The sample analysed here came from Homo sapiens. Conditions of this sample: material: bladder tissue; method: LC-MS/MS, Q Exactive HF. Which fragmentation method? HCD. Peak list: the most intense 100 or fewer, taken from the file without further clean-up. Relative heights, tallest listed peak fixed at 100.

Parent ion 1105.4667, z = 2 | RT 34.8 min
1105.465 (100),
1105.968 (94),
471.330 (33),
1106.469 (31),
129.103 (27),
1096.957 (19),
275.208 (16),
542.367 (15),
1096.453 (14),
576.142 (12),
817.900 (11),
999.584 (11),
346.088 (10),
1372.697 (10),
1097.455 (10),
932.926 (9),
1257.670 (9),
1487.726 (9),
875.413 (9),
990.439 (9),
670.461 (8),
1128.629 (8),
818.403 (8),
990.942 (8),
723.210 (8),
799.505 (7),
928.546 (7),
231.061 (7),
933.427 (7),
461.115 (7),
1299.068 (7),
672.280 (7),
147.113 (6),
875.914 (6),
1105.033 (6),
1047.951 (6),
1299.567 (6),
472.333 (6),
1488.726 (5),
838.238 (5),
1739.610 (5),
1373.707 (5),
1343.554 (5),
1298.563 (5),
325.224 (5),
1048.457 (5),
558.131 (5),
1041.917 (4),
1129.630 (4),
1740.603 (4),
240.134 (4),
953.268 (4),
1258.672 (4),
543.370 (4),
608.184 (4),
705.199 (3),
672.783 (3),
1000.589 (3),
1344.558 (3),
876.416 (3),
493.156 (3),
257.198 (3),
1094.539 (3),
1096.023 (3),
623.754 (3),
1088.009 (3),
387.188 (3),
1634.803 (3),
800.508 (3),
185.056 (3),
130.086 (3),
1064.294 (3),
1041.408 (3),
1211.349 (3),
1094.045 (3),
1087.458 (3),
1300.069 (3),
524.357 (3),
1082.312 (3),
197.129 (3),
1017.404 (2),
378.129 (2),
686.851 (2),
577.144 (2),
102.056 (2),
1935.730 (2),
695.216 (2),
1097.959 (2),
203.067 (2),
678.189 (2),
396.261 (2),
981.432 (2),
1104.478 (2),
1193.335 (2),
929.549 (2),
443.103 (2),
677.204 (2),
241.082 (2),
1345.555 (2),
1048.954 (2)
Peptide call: DDDDDFDDEEAEEKAPVKK (confidence 99%)
Mods: none; Monoisotopic mass: 2208.9182 Da; Matched intensity: 88%; Neutral mass: 2208.919 Da; Order not shown by the fragments: P16-V17
Assigned peaks:
y(1) +K	147.11
y(2) +K	275.21
y(4) +PV	471.33
y(5) +A	542.37
y(6) +K	670.46
y(7) +E	799.51
y(8) +E	928.55
y(9) +A	999.58
y(10) +E	1128.63
y(11) +E	1257.67
y(12) +D	1372.70
y(12)++	686.85
y(13) +D	1487.73
y(14) +F	1634.80
y(14)++	817.90
y(15)++ +D	875.41
y(16)++ +D	932.93
y(17)++ +D	990.44
y(18)++ +D	1047.95
b(2) +DD	231.06
b(3) +D	346.09
b(4) +D	461.12
b(5) +D	576.14
b(6) +F	723.21
b(7) +D	838.24
b(8) +D	953.27
b(9) +E	1082.31
b(10) +E	1211.35
b(15)	1739.61
b(17) +PV	1935.73
y(1)-H2O	129.10
y(1)-NH3	130.09
y(2)-H2O	257.20
y(17)-H2O++	981.43
b(4)-H2O	443.10
b(5)-H2O	558.13
b(6)-H2O	705.20
b(9)-H2O	1064.29
b(10)-H2O	1193.34
a(2)	203.07
a(6)	695.22
precursor-H2O++	1096.45
precursor++	1105.47
PV internal	197.13
PVK internal	325.22
DDF internal	378.13
EEK internal	387.19
KAPV internal	396.26
DDDF internal	493.16
Imm-E	102.06
y(4) isotope	472.33
y(5) isotope	543.37
b(5) isotope	577.14
y(7) isotope	800.51
y(14)++ isotope	818.40
y(15)++ isotope	875.91
y(15)++ 2nd isotope	876.42
y(8) isotope	929.55
y(16)++ isotope	933.43
y(17)++ isotope	990.94
y(9) isotope	1000.59
y(18)++ isotope	1048.46
y(18)++ 2nd isotope	1048.95
precursor-H2O++ isotope	1096.96
precursor-H2O++ 2nd isotope	1097.46
precursor-H2O++ 3rd isotope	1097.96
precursor++ isotope	1105.97
precursor++ 2nd isotope	1106.47
y(10) isotope	1129.63
y(11) isotope	1258.67
y(12) isotope	1373.71
y(13) isotope	1488.73
b(15) isotope	1740.60